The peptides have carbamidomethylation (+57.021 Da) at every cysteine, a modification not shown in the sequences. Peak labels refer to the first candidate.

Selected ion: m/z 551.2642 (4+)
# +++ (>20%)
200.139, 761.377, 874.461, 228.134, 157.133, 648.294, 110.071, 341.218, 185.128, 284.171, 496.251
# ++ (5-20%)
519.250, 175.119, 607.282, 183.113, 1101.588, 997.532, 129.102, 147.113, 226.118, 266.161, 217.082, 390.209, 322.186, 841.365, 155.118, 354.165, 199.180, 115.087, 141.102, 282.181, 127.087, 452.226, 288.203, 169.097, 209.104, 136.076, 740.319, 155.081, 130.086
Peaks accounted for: a(2) 157.133, immonium H 110.071, b(2) 185.128, y(2) 284.171, y(4) 496.251, y(5)-H2O 607.282, y(1)-H2O 129.102, y(1) 147.113, internal AGP 226.118, y(2)-H2O 266.161, internal LAH 322.186, y(7) 841.365, internal PAL 282.181, y(5)+++ 209.104, y(6) 740.319, y(1)-NH3 130.086
Top candidate: LAAGPALAHIDDTDTDEPDHK
Estimated confidence: 90%
Mass error: +1.8 ppm
Explained intensity: 33%
Bonds covered: 7 of 20
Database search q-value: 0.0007
Protein's organism: Spodoptera frugiperda
Observed mass: 2201.028 Da
Order taken from the database: L1-A2, A3-D14, P18-D19

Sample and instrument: The study's record names Spodoptera frugiperda and Trichoplusia ni. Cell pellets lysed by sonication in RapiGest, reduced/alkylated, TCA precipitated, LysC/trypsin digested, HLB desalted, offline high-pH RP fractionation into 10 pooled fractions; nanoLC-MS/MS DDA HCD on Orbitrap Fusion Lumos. Experimental condition: strain: Sf21; material: cells; extract: tryptic peptides, high pH reversed-phase prefractionated; method: MaxQuant Andromeda peak list, HCD FTMS. Peptides were generated by digestion with trypsin. Fragment m/z values are singly charged equivalents where a charge could be assigned, and as recorded otherwise.